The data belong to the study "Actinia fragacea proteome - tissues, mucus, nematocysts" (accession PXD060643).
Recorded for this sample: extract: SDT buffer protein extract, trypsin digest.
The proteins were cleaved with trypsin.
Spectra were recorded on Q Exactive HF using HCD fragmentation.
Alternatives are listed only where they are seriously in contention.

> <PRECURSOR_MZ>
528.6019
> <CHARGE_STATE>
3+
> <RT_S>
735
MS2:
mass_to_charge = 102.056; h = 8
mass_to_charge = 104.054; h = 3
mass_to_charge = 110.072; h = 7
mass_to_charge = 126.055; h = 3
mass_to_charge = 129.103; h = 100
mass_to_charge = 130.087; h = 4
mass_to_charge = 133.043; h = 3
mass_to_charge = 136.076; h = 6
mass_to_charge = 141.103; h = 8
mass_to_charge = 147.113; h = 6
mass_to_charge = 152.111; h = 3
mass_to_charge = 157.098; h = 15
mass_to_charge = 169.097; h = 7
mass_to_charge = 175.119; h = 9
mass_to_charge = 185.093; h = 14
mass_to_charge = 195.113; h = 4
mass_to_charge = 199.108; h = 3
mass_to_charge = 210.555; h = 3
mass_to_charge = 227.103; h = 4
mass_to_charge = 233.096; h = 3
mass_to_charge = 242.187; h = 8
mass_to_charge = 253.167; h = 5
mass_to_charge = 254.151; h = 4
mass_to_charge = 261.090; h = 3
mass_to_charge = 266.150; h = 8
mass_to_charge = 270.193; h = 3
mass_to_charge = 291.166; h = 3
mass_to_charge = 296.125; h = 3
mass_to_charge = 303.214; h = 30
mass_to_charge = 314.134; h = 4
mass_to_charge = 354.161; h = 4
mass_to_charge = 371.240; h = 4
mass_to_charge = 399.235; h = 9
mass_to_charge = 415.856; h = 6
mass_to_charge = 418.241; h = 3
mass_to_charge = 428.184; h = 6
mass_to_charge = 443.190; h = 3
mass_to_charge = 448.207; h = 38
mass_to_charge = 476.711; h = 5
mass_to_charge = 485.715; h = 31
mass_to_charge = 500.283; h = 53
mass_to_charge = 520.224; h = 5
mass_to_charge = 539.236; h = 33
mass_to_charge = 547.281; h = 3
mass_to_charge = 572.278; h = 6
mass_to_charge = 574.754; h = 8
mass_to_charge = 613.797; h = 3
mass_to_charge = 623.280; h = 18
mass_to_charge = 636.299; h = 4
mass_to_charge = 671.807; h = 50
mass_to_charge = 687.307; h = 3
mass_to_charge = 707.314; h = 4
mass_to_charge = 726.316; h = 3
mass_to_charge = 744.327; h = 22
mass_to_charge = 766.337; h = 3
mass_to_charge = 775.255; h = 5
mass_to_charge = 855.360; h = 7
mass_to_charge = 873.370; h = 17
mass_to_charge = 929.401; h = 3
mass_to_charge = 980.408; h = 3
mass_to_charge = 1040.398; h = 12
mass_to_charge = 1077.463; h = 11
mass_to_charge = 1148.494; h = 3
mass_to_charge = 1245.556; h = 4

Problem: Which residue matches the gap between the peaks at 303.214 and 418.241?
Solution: Between the peaks lies a gap of 115.027, matching aspartate (D), for which the residue mass is 115.027.

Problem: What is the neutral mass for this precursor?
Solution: The expression (m/z − 1.00728) × 3 evaluates to 1582.784 Da.

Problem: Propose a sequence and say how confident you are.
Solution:
* LKPPAPSGEC[Carbamidomethyl]EDKR - 99%

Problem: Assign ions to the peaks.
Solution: 175.119 -> y1+, 303.214 -> y2+, 152.111 -> y2++, 418.241 -> y3+, 547.281 -> y4+, 707.314 -> y5+, 354.161 -> y5++, 980.408 -> y8+, 1077.463 -> y9+, 539.236 -> y9++, 1148.494 -> y10+, 574.754 -> y10++, 1245.556 -> y11+, 623.280 -> y11++, 415.856 -> y11+++, 671.807 -> y12++, 448.207 -> y12+++, 242.187 -> b2+, 266.150 -> internal PPA, 102.056 -> imm(E), 133.043 -> imm(C(cam))